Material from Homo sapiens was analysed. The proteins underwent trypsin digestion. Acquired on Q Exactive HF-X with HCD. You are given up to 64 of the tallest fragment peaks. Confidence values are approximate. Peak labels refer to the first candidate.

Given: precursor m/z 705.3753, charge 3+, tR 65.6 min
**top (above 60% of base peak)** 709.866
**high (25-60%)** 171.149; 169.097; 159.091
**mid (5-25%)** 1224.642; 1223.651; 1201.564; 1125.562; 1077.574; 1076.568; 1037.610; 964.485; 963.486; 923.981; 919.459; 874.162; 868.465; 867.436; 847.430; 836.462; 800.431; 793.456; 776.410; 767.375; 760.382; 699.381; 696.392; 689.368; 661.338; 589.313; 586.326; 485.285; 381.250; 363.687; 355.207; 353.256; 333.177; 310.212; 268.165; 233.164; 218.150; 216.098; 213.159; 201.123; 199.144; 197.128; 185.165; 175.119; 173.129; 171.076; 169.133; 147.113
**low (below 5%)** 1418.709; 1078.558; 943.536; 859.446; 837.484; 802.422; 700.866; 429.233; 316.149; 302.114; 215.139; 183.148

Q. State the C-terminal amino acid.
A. K = lysine.

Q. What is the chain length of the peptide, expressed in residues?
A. 20 residues.

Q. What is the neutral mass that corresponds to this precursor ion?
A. 2113.104 Da, from (m/z − 1.00728) × 3.

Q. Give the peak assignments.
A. 147.11 = y1, 218.15 = y2, 333.18 = y3, 760.38 = y7, 859.45 = y8, 1125.56 = y10, 661.34 = y12 2+, 1418.71 = y13, 709.87 = y13 2+, 767.38 = y14 2+, 867.44 = y16 2+, 923.98 = y17 2+, 169.10 = b2, 268.17 = b3, 381.25 = b4, 696.39 = b7, 793.46 = b8, 201.12 = y2-NH3, 316.15 = y3-NH3, 429.23 = y4-NH3, 700.87 = y13-H2O 2+, 353.26 = a4, 699.38 = prec-H2O 3+, 169.13 = internal-PV-CO, 185.17 = internal-VL-CO, 197.13 = internal-PV, 213.16 = internal-VL, 310.21 = internal-PVL

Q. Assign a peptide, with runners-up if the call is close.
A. APVLSIDPPVHEVEQGIDAK
How sure: very strong, 99%

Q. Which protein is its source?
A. Enhancer of mRNA-decapping protein 3 (EDC3, Q96F86), residues 437 to 456.

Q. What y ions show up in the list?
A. y1, y2, y3, y7, y8, y10, y12, y13, y14, y16 and y17.